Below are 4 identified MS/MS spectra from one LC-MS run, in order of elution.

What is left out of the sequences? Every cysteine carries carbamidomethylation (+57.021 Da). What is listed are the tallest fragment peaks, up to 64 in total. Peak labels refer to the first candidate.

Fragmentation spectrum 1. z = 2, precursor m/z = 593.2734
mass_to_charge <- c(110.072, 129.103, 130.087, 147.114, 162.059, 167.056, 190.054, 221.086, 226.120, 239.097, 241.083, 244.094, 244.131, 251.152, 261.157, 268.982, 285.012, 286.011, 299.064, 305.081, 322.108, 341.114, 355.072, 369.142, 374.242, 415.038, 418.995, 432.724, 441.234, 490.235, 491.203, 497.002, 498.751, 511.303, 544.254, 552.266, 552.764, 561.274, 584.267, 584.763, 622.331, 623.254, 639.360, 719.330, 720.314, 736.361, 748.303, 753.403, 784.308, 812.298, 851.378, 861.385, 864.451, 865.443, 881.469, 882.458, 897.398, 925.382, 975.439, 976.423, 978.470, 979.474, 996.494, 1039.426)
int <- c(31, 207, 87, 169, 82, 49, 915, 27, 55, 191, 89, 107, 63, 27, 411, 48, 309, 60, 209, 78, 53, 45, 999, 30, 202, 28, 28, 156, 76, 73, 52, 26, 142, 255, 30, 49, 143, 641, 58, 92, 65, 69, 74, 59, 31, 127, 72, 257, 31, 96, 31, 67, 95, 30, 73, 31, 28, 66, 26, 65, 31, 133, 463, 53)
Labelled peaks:
y(1): 147.114
y(2): 261.157
y(3): 374.242
y(4): 511.303
y(5): 639.360
y(6): 753.403
y(7): 881.469
y(7)++: 441.234
y(8): 996.494
y(8)++: 498.751
b(1): 190.054
b(2): 305.081
b(6): 812.298
b(7): 925.382
b(8): 1039.426
y(1)-H2O: 129.103
y(1)-NH3: 130.087
y(2)-NH3: 244.131
y(5)-NH3: 622.331
y(7)-NH3: 864.451
y(7)-NH3++: 432.724
y(8)-H2O: 978.470
y(8)-NH3: 979.474
y(8)-NH3++: 490.235
b(2)-CH4SO: 241.083
b(3)-CH4SO: 369.142
b(6)-CH4SO: 748.303
b(7)-CH4SO: 861.385
b(8)-CH4SO: 975.439
a(1): 162.059
a(6): 784.308
a(7): 897.398
prec-CH4SO++: 561.274
prec-H2O++: 584.267
prec-NH3++: 584.763
int DQ: 244.094
int HL: 251.152
Imm-H: 110.072
Potential peptides:
* (ac)-M(ox)DQNQHLNK, probability 99%
Elemental formula: C47H76N16O18S
Mass error: +6.6 ppm
Matched intensity: 66%
Bond coverage: 8 of 8
Organism: Homo sapiens

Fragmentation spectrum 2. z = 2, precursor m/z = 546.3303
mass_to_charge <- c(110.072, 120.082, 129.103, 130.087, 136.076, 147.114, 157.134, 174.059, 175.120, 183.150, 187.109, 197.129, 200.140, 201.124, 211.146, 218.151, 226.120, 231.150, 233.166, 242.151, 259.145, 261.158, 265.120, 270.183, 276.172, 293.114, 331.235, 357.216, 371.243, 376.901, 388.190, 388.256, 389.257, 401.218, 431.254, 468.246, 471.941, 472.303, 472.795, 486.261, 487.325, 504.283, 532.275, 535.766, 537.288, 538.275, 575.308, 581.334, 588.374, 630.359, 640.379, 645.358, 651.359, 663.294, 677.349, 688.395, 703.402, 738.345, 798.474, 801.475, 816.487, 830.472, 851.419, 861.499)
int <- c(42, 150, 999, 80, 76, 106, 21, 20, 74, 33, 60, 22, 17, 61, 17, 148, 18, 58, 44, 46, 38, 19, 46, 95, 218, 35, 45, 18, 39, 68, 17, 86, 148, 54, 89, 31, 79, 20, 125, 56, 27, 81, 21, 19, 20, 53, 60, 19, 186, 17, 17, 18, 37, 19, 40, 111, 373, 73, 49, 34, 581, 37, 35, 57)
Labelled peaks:
y(1): 147.114
y(2): 218.151
y(3): 331.235
y(4): 388.256
y(5): 487.325
y(6): 588.374
y(7): 703.402
y(8): 816.487
y(9)++: 472.795
b(2): 276.172
b(3): 389.257
b(4): 504.283
y(1)-H2O: 129.103
y(1)-NH3: 130.087
y(2)-H2O: 200.140
y(2)-NH3: 201.124
y(8)-H2O: 798.474
b(2)-NH3: 259.145
b(3)-H2O: 371.243
int GIA: 242.151
int VGI: 270.183
int KLN(deam): 357.216
Imm-F: 120.082
Potential peptides:
* FKLN(deam)TVGIAK, probability 99%
Elemental formula: C51H86N12O14
Mass error: +6.8 ppm
Matched intensity: 69%
Bond coverage: 9 of 9
Organism: Homo sapiens

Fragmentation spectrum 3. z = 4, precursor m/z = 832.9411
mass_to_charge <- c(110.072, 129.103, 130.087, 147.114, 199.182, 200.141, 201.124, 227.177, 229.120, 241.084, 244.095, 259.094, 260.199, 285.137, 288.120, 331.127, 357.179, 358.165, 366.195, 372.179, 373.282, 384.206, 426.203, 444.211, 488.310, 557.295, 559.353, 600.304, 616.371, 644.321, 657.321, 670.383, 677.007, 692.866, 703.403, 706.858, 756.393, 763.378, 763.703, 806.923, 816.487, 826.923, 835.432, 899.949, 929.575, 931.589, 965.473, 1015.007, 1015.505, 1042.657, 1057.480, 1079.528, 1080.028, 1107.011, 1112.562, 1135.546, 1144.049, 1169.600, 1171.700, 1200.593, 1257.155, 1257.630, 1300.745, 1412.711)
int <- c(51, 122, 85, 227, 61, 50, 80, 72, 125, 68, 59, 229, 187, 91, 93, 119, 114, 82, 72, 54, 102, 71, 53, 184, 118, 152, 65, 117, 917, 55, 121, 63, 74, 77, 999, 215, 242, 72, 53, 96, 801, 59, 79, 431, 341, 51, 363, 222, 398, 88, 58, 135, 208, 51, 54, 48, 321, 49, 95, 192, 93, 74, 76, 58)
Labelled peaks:
y(1): 147.114
y(2): 260.199
y(3): 373.282
y(4): 488.310
y(5): 559.353
y(6): 616.371
y(7): 703.403
y(8): 816.487
y(9): 929.575
y(10): 1042.657
y(11): 1171.700
y(12): 1300.745
b(2): 200.141
b(11)++: 600.304
b(12)++: 657.321
b(13): 1412.711
b(13)++: 706.858
b(14)++: 756.393
b(15)++: 806.923
b(16)++: 835.432
b(17)++: 899.949
b(18)++: 965.473
b(19)++: 1015.007
b(19)+++: 677.007
b(20)++: 1079.528
b(21)++: 1144.049
b(22)++: 1200.593
y(1)-H2O: 129.103
y(1)-NH3: 130.087
b(16)-NH3++: 826.923
b(21)-NH3++: 1135.546
int LI-CO: 199.182
int VT: 201.124
int LI: 227.177
int VE: 229.120
int EE-H2O: 241.084
int GAD: 244.095
int EE: 259.094
int TGE: 288.120
int SGAD: 331.127
int GADI: 357.179
int VEE: 358.165
int EEL: 372.179
Imm-H: 110.072
b(19)++ M+1: 1015.505
b(20)++ M+1: 1080.028
Potential peptides:
* AKFPEHTIM(ox)AGNVVTGEMVEELILSGADIIK, probability 99%
Elemental formula: C147H242N36O47S2
Mass error: +7.8 ppm
Matched intensity: 87%
Bond coverage: 21 of 30
Organism: Homo sapiens

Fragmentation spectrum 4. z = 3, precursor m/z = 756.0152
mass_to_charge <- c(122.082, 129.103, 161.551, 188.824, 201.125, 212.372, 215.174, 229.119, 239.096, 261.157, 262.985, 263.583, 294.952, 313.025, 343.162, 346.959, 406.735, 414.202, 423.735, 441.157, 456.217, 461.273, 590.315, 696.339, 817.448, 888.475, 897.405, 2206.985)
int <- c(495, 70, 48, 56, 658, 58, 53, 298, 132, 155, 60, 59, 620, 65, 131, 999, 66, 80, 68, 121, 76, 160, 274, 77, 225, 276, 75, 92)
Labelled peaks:
y(2): 261.157
y(4): 461.273
y(5): 590.315
y(7): 817.448
y(8): 888.475
b(2): 229.119
b(3): 343.162
b(4): 414.202
y(1)-H2O: 129.103
a(2): 201.125
Potential peptides:
* DINASENGSVM(ox)DEANLESLNK, probability 90%
Elemental formula: C90H148N26O40S
Mass error: +7.5 ppm
Matched intensity: 42%
Bond coverage: 8 of 20
Organism: Homo sapiens

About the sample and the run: Species: Homo sapiens. Digestion enzyme: trypsin. Spectra were acquired by HCD fragmentation.